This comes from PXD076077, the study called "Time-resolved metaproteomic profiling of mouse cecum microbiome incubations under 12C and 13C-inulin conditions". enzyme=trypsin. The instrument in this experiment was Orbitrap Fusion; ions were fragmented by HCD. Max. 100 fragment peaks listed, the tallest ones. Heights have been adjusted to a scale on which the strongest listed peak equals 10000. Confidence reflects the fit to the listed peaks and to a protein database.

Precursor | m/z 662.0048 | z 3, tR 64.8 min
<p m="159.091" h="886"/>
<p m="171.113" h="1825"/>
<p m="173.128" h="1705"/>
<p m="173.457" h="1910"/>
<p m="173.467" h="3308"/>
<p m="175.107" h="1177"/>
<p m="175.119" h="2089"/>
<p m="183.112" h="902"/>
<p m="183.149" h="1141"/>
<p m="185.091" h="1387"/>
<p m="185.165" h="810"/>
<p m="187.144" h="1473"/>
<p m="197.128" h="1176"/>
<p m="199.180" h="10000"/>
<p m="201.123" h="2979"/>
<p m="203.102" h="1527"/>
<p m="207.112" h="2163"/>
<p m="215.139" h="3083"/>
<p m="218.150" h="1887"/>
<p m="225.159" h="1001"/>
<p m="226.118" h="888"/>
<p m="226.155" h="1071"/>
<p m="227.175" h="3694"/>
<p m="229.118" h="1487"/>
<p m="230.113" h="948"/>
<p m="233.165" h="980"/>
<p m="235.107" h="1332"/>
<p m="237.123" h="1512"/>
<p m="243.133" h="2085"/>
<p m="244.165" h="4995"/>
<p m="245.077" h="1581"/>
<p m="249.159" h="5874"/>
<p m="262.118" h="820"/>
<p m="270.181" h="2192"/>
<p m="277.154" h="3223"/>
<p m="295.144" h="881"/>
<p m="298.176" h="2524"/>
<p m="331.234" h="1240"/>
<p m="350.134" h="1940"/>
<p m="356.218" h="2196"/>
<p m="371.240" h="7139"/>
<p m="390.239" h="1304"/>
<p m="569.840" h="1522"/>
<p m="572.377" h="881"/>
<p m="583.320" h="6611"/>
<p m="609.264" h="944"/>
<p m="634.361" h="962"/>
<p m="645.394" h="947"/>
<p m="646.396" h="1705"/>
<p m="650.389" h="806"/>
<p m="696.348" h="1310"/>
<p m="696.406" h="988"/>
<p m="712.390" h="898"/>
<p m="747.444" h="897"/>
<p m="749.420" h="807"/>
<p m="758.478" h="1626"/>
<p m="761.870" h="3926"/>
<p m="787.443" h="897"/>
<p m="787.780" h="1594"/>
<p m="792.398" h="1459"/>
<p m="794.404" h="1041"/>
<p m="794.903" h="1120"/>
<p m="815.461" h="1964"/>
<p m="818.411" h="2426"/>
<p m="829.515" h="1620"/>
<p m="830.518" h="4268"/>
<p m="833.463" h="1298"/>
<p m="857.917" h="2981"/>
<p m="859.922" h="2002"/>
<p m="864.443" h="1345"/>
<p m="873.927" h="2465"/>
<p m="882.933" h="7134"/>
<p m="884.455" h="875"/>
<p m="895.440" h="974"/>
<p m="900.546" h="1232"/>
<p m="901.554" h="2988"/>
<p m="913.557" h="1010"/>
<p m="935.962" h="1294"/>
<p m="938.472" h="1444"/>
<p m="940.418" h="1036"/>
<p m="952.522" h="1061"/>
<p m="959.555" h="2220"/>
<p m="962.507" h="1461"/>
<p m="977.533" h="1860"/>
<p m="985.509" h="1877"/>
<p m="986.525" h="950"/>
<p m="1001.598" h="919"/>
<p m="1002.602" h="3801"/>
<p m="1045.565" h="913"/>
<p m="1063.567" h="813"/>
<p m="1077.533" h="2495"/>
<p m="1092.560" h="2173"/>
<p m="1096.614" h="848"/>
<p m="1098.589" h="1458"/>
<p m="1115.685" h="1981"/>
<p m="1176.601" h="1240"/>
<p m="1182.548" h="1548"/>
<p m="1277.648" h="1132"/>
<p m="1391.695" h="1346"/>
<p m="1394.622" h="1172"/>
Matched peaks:
- 244.165: y2 +PK
- 959.555: y8
- 1096.614: y9 +H
- 792.398: y13²⁺
- 857.917: y14²⁺ +M
- 935.962: y16²⁺ +GV
- 171.113: b2 +LG
- 270.181: b3 +V
- 226.155: y2-H2O
- 159.091: imm(W)
Sequences that fit: {"LGVMADWDHPYITLQPK": 0.90}
Theoretical neutral mass: 1982.9924 Da; Precursor mass error: +0.1 ppm; Backbone bonds with an ion: 7 of 16; Observed mass: 1982.993 Da